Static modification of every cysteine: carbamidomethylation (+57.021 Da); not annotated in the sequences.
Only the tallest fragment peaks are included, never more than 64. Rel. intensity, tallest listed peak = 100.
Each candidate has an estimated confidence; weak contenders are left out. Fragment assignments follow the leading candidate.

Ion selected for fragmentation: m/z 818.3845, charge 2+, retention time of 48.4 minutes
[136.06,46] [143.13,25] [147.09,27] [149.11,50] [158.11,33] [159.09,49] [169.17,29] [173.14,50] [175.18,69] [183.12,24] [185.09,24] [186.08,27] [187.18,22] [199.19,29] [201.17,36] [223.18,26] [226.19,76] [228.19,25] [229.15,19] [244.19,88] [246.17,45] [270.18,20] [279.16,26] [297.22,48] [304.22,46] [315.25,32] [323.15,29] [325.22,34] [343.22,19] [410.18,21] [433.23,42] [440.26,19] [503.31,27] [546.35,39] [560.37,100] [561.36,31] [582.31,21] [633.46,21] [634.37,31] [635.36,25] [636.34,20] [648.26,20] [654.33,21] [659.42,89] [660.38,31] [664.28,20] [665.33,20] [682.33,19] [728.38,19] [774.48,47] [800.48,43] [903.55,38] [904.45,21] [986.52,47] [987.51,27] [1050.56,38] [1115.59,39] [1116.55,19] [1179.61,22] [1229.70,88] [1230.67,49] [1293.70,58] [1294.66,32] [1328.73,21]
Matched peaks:
y1 +R 175.18
y2 +E 304.22
y3 +E 433.23
y4 +L 546.35
y5 +L 659.42
y6 +D 774.48
y7 +E 903.55
y8 +M(+15.99) 1050.56
y9 +E 1179.61
y10 +N 1293.70
b2 +AA 143.13
b3 +T 244.19
b4 +V 343.22
b3-H2O 226.19
b4-H2O 325.22
b5-NH3 440.26
a4 315.25
y5 iso1 660.38
y7 iso1 904.45
y10 iso1 1294.66
Candidate: AATVNEM(+15.99)EDLLEER - very high, 99%
Modified residues: oxidation on M7
Monoisotopic mass: 1634.7458 Da
Cleavages seen: 12 of 13
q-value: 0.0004
Observed mass: 1634.754 Da
Order not fixed by the main ion series: none

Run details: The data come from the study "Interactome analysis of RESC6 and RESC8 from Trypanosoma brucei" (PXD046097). The sample under study is from Trypanosoma brucei. Experimental condition: strain: procyclic form 29-13; material: mitochondrial extract; extract: streptavidin pulldown of biotinylated proteins; genotype: RESC8-TurboID, RESC14 RNAi. The proteins were cleaved with trypsin. Mass spectrometer Orbitrap Fusion Lumos, fragmentation HCD. Fragment m/z values are accurate only to about 0.5.